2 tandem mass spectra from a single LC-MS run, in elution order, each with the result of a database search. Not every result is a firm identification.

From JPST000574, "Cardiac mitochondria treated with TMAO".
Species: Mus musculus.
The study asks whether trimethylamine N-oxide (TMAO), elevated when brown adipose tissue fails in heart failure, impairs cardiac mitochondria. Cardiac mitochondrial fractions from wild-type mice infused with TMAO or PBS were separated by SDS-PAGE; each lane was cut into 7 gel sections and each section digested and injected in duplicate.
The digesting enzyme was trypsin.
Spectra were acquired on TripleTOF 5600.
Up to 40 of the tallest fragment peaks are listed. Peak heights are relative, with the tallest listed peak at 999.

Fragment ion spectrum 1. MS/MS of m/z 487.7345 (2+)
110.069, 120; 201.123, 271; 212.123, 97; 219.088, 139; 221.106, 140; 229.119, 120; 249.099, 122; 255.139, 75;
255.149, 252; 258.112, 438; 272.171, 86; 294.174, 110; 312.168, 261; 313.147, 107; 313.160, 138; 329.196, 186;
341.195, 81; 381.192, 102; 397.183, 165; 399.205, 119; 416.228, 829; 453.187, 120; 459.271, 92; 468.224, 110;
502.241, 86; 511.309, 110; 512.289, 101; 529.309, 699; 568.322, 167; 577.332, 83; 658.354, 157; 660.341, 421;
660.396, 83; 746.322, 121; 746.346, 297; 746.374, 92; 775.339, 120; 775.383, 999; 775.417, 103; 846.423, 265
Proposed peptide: not identified
Neutral mass: 973.454 Da

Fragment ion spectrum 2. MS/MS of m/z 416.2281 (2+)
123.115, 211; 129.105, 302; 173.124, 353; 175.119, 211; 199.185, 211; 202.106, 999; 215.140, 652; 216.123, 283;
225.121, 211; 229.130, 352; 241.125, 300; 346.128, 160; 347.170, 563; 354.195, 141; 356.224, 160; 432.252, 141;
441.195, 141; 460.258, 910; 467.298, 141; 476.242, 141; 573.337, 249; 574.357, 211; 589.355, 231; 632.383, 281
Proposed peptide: no confident match
Neutral mass: 830.442 Da